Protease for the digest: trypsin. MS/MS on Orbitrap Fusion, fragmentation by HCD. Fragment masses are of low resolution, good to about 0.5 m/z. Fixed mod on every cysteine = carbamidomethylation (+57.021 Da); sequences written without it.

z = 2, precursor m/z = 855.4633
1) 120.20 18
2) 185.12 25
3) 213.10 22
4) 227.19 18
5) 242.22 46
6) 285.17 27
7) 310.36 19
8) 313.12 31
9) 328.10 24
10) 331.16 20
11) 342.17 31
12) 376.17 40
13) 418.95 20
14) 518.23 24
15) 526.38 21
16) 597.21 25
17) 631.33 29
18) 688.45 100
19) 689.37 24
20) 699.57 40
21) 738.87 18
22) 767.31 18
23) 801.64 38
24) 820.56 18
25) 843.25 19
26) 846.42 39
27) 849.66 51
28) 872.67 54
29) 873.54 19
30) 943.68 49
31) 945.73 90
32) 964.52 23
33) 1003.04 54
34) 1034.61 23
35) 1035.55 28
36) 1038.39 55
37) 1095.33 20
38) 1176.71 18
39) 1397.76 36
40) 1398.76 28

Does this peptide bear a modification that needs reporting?
No.

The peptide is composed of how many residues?
Peptide length = 17 residues.

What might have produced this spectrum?
#1 AGLAPEDLAAIGITNQR (high, 99%)

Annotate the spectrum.
242.22 -> b3+ | 285.17 -> a4+ or y2-H2O+ | 313.12 -> b4+ | 518.23 -> y4+ | 631.33 -> y5+ | 688.45 -> y6+ | 689.37 -> y6+ M+1 | 699.57 -> y13++ | 767.31 -> b8+ | 801.64 -> y7+ | 820.56 -> b9-H2O+ | 846.42 -> precursor-H2O++ | 872.67 -> y8+ | 873.54 -> y8+ M+1 | 943.68 -> y9+ | 1397.76 -> y13+ | 1398.76 -> y13+ M+1

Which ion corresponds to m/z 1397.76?
m/z 1397.76 is identified as y13+, representing the last 13 residues (PEDLAAIGITNQR), charge 1+.

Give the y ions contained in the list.
y4, y5, y6, y7, y8, y9 and y13.

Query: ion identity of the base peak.
m/z 688.45 = y6+; the last 6 residues (GITNQR), charge 1+.